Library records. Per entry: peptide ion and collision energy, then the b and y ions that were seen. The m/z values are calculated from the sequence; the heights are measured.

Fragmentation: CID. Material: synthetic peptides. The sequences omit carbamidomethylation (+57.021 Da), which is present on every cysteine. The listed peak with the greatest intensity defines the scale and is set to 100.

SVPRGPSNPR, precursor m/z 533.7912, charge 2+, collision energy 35
[
175.119: 8 "y1+"
187.108: 7 "b2+"
272.172: 21 "y2+"
386.215: 3 "y3+"
392.215: 2 "y7++"
440.262: 100 "b4+"
473.247: 3 "y4+"
490.275: 5 "y9++"
497.283: 7 "b5+"
570.299: 15 "y5+"
627.321: 89 "y6+"
681.368: 3 "b7+"
795.411: 44 "b8+"
880.475: 3 "y8+"
892.464: 10 "b9+"
]

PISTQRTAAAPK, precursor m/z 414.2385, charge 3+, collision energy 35
[
147.113: 1 "y1+"
211.144: 9 "b2+"
244.166: 5 "y2+"
298.176: 2 "b3+"
315.203: 1 "y3+"
342.195: 2 "b6++"
386.240: 2 "y4+"
392.719: 2 "b7++"
399.224: 3 "b4+"
428.238: 1 "b8++"
463.756: 4 "b9++"
472.270: 5 "y9++"
499.275: 8 "b10++"
515.786: 100 "y10++"
547.801: 5 "b11++"
572.328: 28 "y11++"
]

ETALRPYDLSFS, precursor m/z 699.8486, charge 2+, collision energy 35
[
253.118: 12 "y2+"
302.135: 3 "b3+"
340.150: 5 "y3+"
415.219: 19 "b4+"
416.222: 4 "b7++"
453.234: 5 "y4+"
530.277: 8 "b9++"
549.285: 4 "y9++"
568.261: 7 "y5+"
571.320: 21 "b5+"
573.793: 28 "b10++"
584.803: 3 "y10++"
635.327: 1 "y11++"
647.327: 100 "b11++"
668.373: 7 "b6+"
828.377: 23 "y7+"
831.436: 8 "b7+"
946.463: 11 "b8+"
984.479: 9 "y8+"
1059.547: 29 "b9+"
1097.563: 3 "y9+"
1146.579: 35 "b10+"
1168.600: 3 "y10+"
]

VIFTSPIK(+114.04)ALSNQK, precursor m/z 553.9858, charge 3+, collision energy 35
[
213.160: 5 "b2+"
476.246: 2 "y4+"
536.313: 1 "b9++"
589.330: 1 "y5+"
600.341: 2 "y10++"
650.865: 4 "y11++"
660.367: 1 "y6+"
724.399: 100 "y12++"
780.941: 3 "y13++"
]